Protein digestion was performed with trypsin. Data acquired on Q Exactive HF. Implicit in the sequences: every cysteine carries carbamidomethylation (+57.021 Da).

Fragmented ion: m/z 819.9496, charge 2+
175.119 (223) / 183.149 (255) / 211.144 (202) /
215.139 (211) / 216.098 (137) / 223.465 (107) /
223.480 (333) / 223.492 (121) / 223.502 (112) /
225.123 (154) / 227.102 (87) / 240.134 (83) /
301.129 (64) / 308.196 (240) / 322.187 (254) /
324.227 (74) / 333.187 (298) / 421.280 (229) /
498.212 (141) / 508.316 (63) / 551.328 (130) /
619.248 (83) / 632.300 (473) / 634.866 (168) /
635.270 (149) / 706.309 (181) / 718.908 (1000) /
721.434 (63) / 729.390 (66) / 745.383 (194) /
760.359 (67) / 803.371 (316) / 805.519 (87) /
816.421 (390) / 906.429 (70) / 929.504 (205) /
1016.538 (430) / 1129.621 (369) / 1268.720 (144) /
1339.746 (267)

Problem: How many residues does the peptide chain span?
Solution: The peptide is 16 residues long.

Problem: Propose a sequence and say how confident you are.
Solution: MAPPILSLALPSDTGR
Match confidence: near certain, 99%

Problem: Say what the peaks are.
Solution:
175.119: y1 +R
333.187: y3 +TG
632.300: y6 +PSD
745.383: y7 +L
816.421: y8 +A
929.504: y9 +L
1016.538: y10 +S
1129.621: y11 +L
1339.746: y13 +PI
718.908: y14++ +P
183.149: int(PI-CO)
211.144: int(PI)
308.196: int(PPI)
324.227: int(PIL)
421.280: int(PPIL)
508.316: int(PPILS)

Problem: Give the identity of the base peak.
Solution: m/z 718.908, ion y14++, the last 14 residues (PPILSLALPSDTGR), charge 2+.

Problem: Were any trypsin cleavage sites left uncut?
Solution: No site was missed.